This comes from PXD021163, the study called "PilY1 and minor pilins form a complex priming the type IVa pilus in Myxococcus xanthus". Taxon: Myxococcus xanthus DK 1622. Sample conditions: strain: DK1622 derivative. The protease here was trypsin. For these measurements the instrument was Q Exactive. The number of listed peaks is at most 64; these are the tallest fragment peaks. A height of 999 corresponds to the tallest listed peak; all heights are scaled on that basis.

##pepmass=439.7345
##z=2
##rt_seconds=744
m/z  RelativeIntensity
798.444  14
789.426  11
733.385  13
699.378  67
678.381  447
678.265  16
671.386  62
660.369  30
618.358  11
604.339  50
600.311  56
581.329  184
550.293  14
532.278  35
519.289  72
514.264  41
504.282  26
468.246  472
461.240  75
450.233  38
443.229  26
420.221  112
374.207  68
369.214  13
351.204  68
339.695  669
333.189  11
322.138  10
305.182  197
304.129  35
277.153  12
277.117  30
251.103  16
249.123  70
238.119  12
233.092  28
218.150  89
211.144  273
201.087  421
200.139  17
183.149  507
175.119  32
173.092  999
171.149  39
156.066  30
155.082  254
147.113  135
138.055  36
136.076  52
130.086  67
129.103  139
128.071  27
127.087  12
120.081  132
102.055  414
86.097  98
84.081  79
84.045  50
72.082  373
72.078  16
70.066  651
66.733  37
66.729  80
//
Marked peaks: 147.113: y1 +K | 218.150: y2 +A | 305.182: y3 +S | 468.246: y4 +Y | 581.329: y5 +I | 678.381: y6 +P | 339.695: y6^2+ | 201.087: b2 +AE | 129.103: y1-H2O | 130.086: y1-NH3 | 200.139: y2-H2O | 450.233: y4-H2O | 660.369: y6-H2O | 173.092: a2 | 183.149: internal PI-CO | 211.144: internal PI | 233.092: internal YS-H2O | 251.103: internal YS | 277.153: internal IY | 304.129: internal YSA-H2O | 322.138: internal YSA | 374.207: internal PIY | 461.240: internal PIYS | 532.278: internal PIYSA | 70.066: P immonium | 84.045: E-H2O immonium | 84.081: K-NH3 immonium | 86.097: L/I immonium | 102.055: E immonium | 136.076: Y immonium
Match: AEPIYSAK (very high)
PTMs: none
Molecular formula: C40H63N9O13
Calculated monoisotopic mass: 877.4545 Da
Precursor error: -0.1 ppm
Explained intensity: 77%
Bonds covered: 6 of 7
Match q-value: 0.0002
Source protein: DUF1302 domain-containing protein (MXAN_2659, Q1D8Z5)
Protein positions: 448-455
Order not fixed by the main ion series: A1-E2